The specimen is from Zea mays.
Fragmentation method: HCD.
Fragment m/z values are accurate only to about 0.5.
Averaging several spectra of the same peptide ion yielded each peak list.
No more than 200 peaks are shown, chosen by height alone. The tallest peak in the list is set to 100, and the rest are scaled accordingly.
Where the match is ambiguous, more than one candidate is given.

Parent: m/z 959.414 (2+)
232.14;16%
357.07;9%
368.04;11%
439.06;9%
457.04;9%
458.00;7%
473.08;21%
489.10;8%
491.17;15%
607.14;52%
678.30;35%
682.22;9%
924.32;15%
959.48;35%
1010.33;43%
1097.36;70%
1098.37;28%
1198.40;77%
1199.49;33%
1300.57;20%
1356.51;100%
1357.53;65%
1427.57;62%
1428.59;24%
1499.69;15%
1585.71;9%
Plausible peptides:
#1 SSSASAAGTTSSSSAATC(+57.02)NGR 90%
Modifications: carbamidomethylation on C18
Calculated mass: 1916.8130 Da
Order not shown by the fragments: S1-A4, S5-A6, G8-T9, S12-A15, T17-N19, G20-R21
Assigned peaks: 232.14 = y2 | 473.08 = b6-18 | 489.10 = y4-17 | 491.17 = b6 | 607.14 = y5 | 678.30 = y6 | 1010.33 = y10 | 1097.36 = y11 | 1098.37 = y11 13C | 1198.40 = y12 | 1199.49 = y12 13C | 1356.51 = y14 | 1357.53 = y14 13C | 1427.57 = y15 | 1428.59 = y15 13C | 1585.71 = y17